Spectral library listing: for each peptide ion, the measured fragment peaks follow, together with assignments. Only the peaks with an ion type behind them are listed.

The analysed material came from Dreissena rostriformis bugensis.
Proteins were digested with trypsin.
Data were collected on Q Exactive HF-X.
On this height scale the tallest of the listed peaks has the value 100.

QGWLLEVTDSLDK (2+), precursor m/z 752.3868
(101.0713 18) (a1)
(129.1026 32) (y1-H2O)
(130.0862 16) (y1-NH3)
(147.1130 28) (y1)
(159.0912 71) (immonium W)
(168.0771 46) (b2-H2O)
(186.0871 46) (b2)
(201.1228 23) (internal-VT)
(229.1188 13) (internal-EV)
(262.1395 36) (y2)
(312.1552 20) (internal-EVT-H2O)
(330.1670 16) (internal-EVT)
(354.1556 21) (b3-H2O)
(355.1386 58) (b3-NH3)
(372.1656 98) (b3)
(375.2242 14) (y3)
(443.2528 15) (internal-LEVT)
(462.2576 44) (y4)
(467.2384 20) (b4-H2O)
(468.2251 54) (b4-NH3)
(485.2504 20) (b4)
(577.2787 25) (y5)
(581.3127 13) (b5-NH3)
(678.3270 64) (y6)
(709.3646 15) (b6-H2O)
(743.3822 42) (p-H2O(2+))
(777.3991 57) (y7)
(888.4236 19) (y8-H2O)
(906.4380 97) (y8)
(1019.5259 100) (y9)
(1132.6022 50) (y10)
(1318.6947 15) (y11)
Confidence: 0.99

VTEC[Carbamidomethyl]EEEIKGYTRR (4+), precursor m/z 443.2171
(102.0555 25) (immonium E)
(133.0432 17) (immonium C(cam))
(136.0760 77) (immonium Y)
(173.1292 41) (a2)
(175.1195 69) (y1)
(183.1137 17) (b2-H2O)
(201.1237 34) (b2)
(326.6813 16) (y5(2+))
(390.7291 18) (y6(2+))
(447.2696 30) (y7(2+))
(511.7919 28) (y8(2+))
(576.3130 61) (y9(2+))
(631.8287 28) (y10-H2O(2+))
(640.8344 53) (y10(2+))
(712.3314 15) (y11-NH3(2+))
(720.8492 100) (y11(2+))
(785.3785 22) (y12(2+))
Confidence: 0.99